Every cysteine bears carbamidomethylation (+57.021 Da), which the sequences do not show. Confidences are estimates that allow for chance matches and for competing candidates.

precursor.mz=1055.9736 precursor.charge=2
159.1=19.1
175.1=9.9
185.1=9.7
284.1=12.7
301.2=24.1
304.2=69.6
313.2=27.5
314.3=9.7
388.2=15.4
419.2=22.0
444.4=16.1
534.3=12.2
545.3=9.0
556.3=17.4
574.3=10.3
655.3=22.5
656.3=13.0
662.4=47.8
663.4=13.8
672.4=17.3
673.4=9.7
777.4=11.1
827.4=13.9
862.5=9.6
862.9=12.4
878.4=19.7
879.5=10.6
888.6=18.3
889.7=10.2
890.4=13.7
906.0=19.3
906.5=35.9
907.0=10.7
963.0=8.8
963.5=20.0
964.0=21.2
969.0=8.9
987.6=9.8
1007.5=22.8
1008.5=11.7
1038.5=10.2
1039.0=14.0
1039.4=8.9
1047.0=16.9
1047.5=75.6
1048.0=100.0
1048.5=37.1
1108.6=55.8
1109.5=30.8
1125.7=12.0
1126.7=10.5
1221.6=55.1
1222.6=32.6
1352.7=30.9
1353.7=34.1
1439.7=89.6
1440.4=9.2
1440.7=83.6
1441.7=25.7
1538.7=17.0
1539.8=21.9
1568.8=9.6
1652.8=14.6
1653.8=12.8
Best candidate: WNSANVSMLTETDKDDER [99%]
Modifications: none | Elemental formula: C86H135N25O35S | Monoisotopic mass: 2109.9273 Da | Protein match: DNA-directed RNA polymerase subunit Rpo3 (rpo3, A9A5C5) | Location: 165-182 | Precursor neutral mass: 2109.933 Da
Assignments: 175.1: y1, 304.2: y2, 419.2: y3, 534.3: y4, 662.4: y5, 777.4: y6, 878.4: y7, 1007.5: y8, 1108.6: y9, 1221.6: y10, 1352.7: y11, 1439.7: y12, 1538.7: y13, 1652.8: y14, 906.0: y16++, 963.0: y17++, 301.2: b2, 388.2: b3, 672.4: b6, 890.4: b8, 969.0: b17++, 284.1: b2-NH3, 556.3: b5-NH3, 655.3: b6-NH3, 545.3: a5, 862.5: y15++ or a8, 1047.0: precursor-H2O++, 663.4: y5 13C, 673.4: b6 13C, 879.5: y7 13C, 1008.5: y8 13C, 1109.5: y9 13C, 1222.6: y10 13C, 1653.8: y14 13C

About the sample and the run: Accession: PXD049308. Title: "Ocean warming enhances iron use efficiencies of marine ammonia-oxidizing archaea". Source species: Nitrosopumilus maritimus SCM1. Sample conditions: strain: SCM1; material: whole cells; medium: trace metal clean medium with 1 mM ammonia. The proteins had been digested by trypsin. Run on Orbitrap Fusion. MS2 resolution: low (0.5 m/z tolerance).